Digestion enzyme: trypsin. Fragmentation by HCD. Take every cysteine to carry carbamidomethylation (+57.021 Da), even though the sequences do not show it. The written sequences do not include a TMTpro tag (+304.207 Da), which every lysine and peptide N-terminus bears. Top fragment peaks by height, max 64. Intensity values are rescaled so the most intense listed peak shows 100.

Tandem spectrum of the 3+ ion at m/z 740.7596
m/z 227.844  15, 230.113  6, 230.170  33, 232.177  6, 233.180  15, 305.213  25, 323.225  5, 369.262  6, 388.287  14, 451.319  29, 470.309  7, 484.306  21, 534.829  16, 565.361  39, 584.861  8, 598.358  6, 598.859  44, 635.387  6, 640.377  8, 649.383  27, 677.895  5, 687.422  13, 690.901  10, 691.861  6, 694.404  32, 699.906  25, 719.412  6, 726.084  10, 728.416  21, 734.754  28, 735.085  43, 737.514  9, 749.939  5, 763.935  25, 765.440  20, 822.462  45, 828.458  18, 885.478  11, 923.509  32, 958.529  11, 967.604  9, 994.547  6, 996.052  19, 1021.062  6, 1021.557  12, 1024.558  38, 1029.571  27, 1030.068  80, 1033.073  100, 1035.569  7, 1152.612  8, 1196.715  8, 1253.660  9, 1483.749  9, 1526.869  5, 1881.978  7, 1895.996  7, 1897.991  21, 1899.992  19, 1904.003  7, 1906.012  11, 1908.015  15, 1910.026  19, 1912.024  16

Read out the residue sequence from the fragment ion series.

Precursor at m/z 740.7596 and 3+, hence neutral mass 2219.257 Da.

Start at 19.018 (water plus a proton) and follow the y series from the C-terminus:
y1 451.319: +432.301 = K(+304.21)
y2 565.361: +114.042 = N
y3 694.404: +129.043 = E
y4 765.440: +71.036 = A
y5 822.462: +57.022 = G
y6 923.509: +101.047 = T
y7 1024.558: +101.049 = T
y8 1152.612: +128.054 = Q
y9 1253.660: +101.048 = T
y11 1483.749: +230.089 = a gap that fits E + T, or M + V (order open)
Whole peptide (MH+) minus the last y ion: 736.52 = K(+304.21) with the terminal +304.21

b series, reading in from the N-terminus, initial value a proton (1.007):
b1 737.514: +736.507 = K(+304.21) with the terminal +304.21
b3 967.604: +230.090 = a gap that fits E + T, or M + V (order open)
b5 1196.715: +229.111 = a gap that fits Q + T (order open)
b ion 1526.869: +330.154 = a stretch of undetermined residues
From the last b ion to the whole peptide (MH+ - H2O): 675.38 = a stretch of undetermined residues

That gives K{230.090}TQTTGAENK; these steps do not settle the rest.

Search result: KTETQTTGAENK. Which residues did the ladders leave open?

Gap 230.090 -> TE (230.090)
The peptide's calculated mass is 2219.258 Da.

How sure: 99%
Annotation:
ion	m/z
y1 +K	451.319
y2 +N	565.361
y3 +E	694.404
y4 +A	765.440
y5 +G	822.462
y6 +T	923.509
y7 +T	1024.558
y8 +Q	1152.612
y9 +T	1253.660
y10^2 +E	691.861
y11 +T	1483.749
b1 +K	737.514
b1^2	369.262
b3 +TE	967.604
b3^2	484.306
b4^2 +T	534.829
b5 +Q	1196.715
b5^2	598.859
b6^2 +T	649.383
b7^2 +T	699.906
b8^2 +G	728.416
b9 +A	1526.869
b9^2	763.935
b10^2 +E	828.458
b11^2 +N	885.478
b6-H2O^2	640.377
b7-H2O^2	690.901
b8-H2O^2	719.412
p-H2O^3	734.754
p-NH3^3	735.085
internal TQ	230.113
intact tag	305.213